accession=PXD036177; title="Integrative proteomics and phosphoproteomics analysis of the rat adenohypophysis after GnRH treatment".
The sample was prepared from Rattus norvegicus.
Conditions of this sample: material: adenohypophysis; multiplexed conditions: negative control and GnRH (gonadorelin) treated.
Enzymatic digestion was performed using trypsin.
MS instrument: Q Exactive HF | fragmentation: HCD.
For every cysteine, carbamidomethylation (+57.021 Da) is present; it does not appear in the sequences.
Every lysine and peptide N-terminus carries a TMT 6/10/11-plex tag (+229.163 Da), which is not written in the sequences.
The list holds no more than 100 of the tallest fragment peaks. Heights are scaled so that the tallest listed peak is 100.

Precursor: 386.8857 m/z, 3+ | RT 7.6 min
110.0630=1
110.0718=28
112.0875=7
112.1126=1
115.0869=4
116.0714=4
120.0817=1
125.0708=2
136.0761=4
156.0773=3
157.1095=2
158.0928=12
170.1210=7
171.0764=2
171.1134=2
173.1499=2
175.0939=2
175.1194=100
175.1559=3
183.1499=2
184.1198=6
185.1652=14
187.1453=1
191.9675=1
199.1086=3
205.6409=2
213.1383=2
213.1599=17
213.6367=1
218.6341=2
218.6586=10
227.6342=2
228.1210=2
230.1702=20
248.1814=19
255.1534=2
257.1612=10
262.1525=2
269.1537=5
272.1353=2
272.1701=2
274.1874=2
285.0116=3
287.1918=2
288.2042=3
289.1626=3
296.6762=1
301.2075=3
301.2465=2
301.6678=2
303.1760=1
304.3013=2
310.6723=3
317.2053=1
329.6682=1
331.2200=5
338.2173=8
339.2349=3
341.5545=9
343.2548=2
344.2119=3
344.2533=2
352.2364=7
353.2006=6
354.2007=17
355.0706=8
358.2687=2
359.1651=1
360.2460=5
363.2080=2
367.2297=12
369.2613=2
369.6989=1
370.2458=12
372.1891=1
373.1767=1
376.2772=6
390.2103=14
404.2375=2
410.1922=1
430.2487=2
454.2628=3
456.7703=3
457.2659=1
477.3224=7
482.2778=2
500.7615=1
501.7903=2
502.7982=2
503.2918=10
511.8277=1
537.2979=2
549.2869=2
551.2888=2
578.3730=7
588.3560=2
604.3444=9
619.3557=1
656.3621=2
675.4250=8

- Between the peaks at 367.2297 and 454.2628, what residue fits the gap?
  The interval measures 87.0331 and matches serine (S), residue mass 87.0320.

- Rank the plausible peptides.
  {"HSTTLTNR": "99%"}

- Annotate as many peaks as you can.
  110.0718 -> imm H | 112.0875 -> imm R-NH3 | 157.1095 -> y1-H2O | 158.0928 -> y1-NH3 | 175.1194 -> y1 | 184.1198 -> b1 2+ | 227.6342 -> b2 2+ | 230.1702 -> tag ion | 269.1537 -> b3-H2O 2+ | 272.1353 -> y2-NH3 | 289.1626 -> y2 | 339.2349 -> a1 | 353.2006 -> y6 2+ | 367.2297 -> b1 | 390.2103 -> y3 | 454.2628 -> b2 | 503.2918 -> y4 | 537.2979 -> b3-H2O | 604.3444 -> y5 | 656.3621 -> b4

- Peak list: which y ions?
  y1, y2, y3, y4, y5 and y6.